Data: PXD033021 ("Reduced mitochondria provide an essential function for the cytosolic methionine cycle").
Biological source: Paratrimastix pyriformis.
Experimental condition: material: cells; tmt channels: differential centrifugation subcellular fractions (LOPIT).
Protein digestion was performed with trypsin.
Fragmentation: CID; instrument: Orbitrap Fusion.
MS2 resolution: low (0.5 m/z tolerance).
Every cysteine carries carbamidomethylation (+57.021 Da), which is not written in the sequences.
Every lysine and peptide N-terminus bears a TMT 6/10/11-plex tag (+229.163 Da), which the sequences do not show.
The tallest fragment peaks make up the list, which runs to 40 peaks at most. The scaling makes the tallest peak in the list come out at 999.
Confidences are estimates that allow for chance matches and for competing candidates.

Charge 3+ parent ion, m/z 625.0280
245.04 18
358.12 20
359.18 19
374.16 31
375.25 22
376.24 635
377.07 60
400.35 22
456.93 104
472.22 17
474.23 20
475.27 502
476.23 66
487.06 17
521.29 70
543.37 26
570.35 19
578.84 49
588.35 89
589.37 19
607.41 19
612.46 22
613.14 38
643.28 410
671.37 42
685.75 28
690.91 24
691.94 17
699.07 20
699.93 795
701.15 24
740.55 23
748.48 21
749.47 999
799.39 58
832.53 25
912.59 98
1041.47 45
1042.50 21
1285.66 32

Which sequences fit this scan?
ELAQQIEDELVK, probability 0.99

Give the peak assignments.
376.24 [y1] | 377.07 [y1 iso1] | 456.93 [b6 2+] | 472.22 [b2] | 475.27 [y2] | 476.23 [y2 iso1] | 521.29 [b7 2+] | 543.37 [b3] | 570.35 [y3-H2O] | 578.84 [b8 2+] | 588.35 [y3] | 589.37 [y3 iso1] | 643.28 [b9 2+] | 671.37 [b4] | 690.91 [b10-H2O 2+] | 699.93 [b10 2+] | 740.55 [b11-H2O 2+] | 749.47 [b11 2+] | 799.39 [b5] | 832.53 [y5] | 912.59 [b6] | 1041.47 [b7] | 1042.50 [b7 iso1] | 1285.66 [b9]

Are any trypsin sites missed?
Count: 0.

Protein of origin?
RNA helicase (PAPYR_7785, A0ABQ8UFG0), residues 551 to 562.